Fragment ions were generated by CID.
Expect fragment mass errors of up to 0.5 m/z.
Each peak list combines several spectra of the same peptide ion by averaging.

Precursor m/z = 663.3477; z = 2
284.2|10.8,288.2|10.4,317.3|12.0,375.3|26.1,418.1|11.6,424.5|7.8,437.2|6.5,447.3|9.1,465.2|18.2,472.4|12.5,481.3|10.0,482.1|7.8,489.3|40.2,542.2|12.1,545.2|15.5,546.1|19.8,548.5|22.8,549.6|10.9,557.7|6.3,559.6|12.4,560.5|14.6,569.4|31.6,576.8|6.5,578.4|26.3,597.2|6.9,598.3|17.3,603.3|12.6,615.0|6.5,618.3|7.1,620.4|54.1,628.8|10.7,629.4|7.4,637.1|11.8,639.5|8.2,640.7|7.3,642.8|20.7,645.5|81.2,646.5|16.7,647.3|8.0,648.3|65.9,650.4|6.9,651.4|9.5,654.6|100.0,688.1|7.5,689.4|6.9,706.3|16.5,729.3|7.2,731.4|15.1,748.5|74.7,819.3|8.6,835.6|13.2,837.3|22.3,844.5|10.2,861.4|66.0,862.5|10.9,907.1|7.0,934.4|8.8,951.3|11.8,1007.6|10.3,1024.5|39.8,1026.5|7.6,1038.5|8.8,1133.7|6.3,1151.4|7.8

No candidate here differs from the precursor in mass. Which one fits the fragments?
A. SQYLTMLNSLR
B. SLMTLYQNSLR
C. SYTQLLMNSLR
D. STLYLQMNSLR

Which one? D, STLYLQMNSLR. b and y ions that find a matching peak: 8 for A, 9 for B, 9 for C and 15 for D.

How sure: 0.99
Peak assignments: 288.2 (y(2) +LR); 375.3 (y(3) +S); 489.3 (y(4) +N); 620.4 (y(5) +M); 748.5 (y(6) +Q); 861.4 (y(7) +L); 1024.5 (y(8) +Y); 569.4 (y(9)++ +L); 465.2 (b(4)); 578.4 (b(5) +L); 706.3 (b(6) +Q); 837.3 (b(7) +M); 951.3 (b(8) +N); 1038.5 (b(9) +S); 1151.4 (b(10) +L); 603.3 (y(5)-NH3); 731.4 (y(6)-NH3); 844.5 (y(7)-NH3); 284.2 (b(3)-H2O); 447.3 (b(4)-H2O); 689.4 (b(6)-NH3); 819.3 (b(7)-H2O); 934.4 (b(8)-NH3); 1133.7 (b(10)-H2O); 437.2 (a(4)); 560.5 (y(9)-H2O++ or b(5)-H2O); 654.6 (p-H2O++); 862.5 (y(7) isotope)